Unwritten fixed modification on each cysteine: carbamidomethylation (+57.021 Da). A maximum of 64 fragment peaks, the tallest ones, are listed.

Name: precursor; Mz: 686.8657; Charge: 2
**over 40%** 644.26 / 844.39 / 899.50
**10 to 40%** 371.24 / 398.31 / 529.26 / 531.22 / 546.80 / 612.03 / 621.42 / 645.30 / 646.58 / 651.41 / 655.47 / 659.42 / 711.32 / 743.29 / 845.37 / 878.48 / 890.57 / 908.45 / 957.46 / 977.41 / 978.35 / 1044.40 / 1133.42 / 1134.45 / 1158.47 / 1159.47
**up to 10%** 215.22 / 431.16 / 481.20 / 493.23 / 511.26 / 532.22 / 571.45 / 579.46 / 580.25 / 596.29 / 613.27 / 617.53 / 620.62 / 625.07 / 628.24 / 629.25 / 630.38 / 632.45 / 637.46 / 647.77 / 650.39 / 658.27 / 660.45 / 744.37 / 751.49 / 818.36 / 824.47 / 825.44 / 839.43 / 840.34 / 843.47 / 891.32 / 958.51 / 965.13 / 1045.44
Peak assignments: 371.24 = y3 | 531.22 = y4 | 644.26 = y5 | 743.29 = y6 | 844.39 = y7 | 957.46 = y8 | 1044.40 = y9 | 1158.47 = y10 | 215.22 = b2 | 529.26 = b5 | 621.42 = y11-H2O(2+) | 511.26 = b5-H2O | 711.32 = b7-H2O | 824.47 = b8-H2O | 825.44 = b8-NH3 | 532.22 = y4 13C | 645.30 = y5 13C | 744.37 = y6 13C | 845.37 = y7 13C | 958.51 = y8 13C | 1045.44 = y9 13C | 1159.47 = y10 13C
Interpretation: ITNSLTVLCSEK[+8.0142] [0.99]
Elemental formula: C51[13C]6H101N13[15N]2O21S; Calculated monoisotopic mass: 1371.7159 Da; Error: +0.7 ppm; Cleavages seen: 8 of 11; Organism: Homo sapiens

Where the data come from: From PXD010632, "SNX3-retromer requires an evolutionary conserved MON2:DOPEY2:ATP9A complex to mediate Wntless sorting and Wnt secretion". organism=Homo sapiens. Sample conditions: strain: RPE-1; material: cell lysate; extract: GFP nanotrap immunoprecipitation; silac channels: GFP (light), GFP-SNX3 (medium), GFP-SNX12 (heavy). Enzymatic digestion was performed using trypsin. Peptides were fragmented with CID and the spectra were recorded on LTQ Orbitrap Velos. Fragment m/z values are accurate only to about 0.5.